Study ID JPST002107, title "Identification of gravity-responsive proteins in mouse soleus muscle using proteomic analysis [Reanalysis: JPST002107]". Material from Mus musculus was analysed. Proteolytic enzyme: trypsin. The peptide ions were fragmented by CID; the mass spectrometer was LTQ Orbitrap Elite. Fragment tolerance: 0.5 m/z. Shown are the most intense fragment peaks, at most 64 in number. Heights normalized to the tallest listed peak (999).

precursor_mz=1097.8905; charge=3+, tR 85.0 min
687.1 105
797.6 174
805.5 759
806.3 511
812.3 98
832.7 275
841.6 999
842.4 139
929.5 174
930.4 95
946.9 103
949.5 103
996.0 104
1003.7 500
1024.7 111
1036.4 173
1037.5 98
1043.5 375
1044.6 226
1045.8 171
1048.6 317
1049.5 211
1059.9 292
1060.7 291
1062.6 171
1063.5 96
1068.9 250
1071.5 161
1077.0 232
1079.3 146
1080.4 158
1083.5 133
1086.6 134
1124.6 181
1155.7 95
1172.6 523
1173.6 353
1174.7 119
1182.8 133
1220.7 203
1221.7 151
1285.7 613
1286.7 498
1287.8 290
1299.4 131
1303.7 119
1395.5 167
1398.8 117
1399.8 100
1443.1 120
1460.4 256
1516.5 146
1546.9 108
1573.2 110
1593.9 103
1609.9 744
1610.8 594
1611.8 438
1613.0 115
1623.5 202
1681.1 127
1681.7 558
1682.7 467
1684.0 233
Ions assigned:
841.6: b17(2+)
805.5: y14(2+) or b16(2+)
1609.9: y14
1285.7: y11
1610.8: y14 13C
1681.7: b17
1172.6: y10
1003.7: b20(2+)
1286.7: y11 13C
1682.7: b17 13C
1043.5: y9
1173.6: y10 13C
1048.6: b10
1059.9: b21(2+)
1044.6: y9 13C
1049.5: b10 13C
1124.6: b22(2+)
929.5: y8
1516.5: b29(2+)
1398.8: y12
1573.2: b30(2+)
946.9: b19(2+)
949.5: b9
1399.8: y12 13C
930.4: y8 13C
Best match: AKYGKDATNVGDEGGFAPNILENNEALELLK isolated at M+1 - moderate; alternatively AKYGKDATN(+0.98)VGDEGGFAPNILENNEALELLK - very weak